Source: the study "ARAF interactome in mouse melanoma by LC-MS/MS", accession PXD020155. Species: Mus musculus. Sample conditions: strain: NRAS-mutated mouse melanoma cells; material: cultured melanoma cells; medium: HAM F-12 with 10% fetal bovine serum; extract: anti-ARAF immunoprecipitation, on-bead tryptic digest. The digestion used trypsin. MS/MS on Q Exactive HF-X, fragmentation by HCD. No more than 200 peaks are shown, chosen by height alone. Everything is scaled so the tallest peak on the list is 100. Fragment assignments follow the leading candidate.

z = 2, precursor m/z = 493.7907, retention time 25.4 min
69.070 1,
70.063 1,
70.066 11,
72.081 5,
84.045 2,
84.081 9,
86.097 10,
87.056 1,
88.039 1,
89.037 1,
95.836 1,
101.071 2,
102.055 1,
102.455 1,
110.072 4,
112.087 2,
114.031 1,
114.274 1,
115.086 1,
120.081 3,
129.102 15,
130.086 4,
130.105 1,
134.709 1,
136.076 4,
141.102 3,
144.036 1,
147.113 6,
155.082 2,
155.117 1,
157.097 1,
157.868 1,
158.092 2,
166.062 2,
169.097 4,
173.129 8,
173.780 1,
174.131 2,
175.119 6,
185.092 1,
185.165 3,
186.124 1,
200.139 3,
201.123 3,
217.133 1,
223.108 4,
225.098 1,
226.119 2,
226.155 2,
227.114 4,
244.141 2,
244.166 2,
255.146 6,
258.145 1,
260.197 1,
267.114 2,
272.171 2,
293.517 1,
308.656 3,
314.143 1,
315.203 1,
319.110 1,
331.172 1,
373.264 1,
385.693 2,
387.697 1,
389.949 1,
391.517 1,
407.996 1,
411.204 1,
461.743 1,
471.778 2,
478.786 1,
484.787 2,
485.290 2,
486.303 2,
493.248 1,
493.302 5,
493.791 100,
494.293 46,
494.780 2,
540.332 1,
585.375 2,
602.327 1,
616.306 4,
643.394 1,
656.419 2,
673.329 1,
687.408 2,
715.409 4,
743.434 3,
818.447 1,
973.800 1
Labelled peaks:
175.119	y1
272.171	y2
486.303	y4
585.375	y5
743.434	y7
244.141	b2
331.172	b3
602.327	b6
715.409	b7
158.092	y1-NH3
255.146	y2-NH3
227.114	b2-NH3
314.143	b3-NH3
484.787	prec-H2O^2
493.791	prec^2
258.145	internal SAV
70.066	immonium P
72.081	immonium V
86.097	immonium L/I
112.087	immonium R-NH3
485.290	prec-H2O^2 isotope
494.293	prec^2 isotope
Putative IDs:
1. SRSAVTLPR: 0.99
PTMs: none | Formula: C41H75N15O13 | Theoretical neutral mass: 985.5669 Da | Error: -0.0 ppm | Explained intensity: 57% | Bonds covered: 7 of 8 | Protein match: MAP7 domain-containing protein 1 (Map7d1, A2AJI0) | Position in protein: 313-321 | Organism: Mus musculus | Order not fixed by the main ion series: S1-R2